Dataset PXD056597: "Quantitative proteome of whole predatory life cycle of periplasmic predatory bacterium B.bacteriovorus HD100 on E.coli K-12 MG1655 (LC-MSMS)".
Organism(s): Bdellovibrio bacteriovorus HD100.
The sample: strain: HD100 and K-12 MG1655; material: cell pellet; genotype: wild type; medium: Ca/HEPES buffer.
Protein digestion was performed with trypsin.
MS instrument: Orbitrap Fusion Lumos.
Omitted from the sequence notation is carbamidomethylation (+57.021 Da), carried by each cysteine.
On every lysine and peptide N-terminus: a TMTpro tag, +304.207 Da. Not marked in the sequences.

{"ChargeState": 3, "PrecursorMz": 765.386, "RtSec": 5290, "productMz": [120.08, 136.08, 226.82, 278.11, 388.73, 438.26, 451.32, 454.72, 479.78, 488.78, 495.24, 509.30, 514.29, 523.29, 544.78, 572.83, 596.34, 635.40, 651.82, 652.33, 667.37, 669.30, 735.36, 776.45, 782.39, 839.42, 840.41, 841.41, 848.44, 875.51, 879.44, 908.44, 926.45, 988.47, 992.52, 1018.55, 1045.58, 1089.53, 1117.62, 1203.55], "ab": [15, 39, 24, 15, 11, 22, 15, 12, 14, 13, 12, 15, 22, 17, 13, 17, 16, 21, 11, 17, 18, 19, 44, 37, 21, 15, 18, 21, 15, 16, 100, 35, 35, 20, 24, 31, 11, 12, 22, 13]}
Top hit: GFSADGSYNVIPIFEMSR
Confidence in the match: 0.99
Alternatives: none in contention
Intensity explained: 44%; Backbone bonds with an ion: 10 of 17; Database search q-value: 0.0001; Source protein: Pilus assembly protein (B9G79_14540, A0A1Z3NB73); Residues: 309-326; Observed mass: 2293.136 Da
Annotation:
* 120.08 = Imm-F
* 136.08 = Imm-Y
* 278.11 = internal-YN
* 509.30 = b2
* 596.34 = b3
* 667.37 = b4
* 669.30 = y5
* 782.39 = b5
* 839.42 = b6
* 879.44 = y7
* 908.44 = b7-H2O
* 926.45 = b7
* 992.52 = y8
* 1203.55 = b9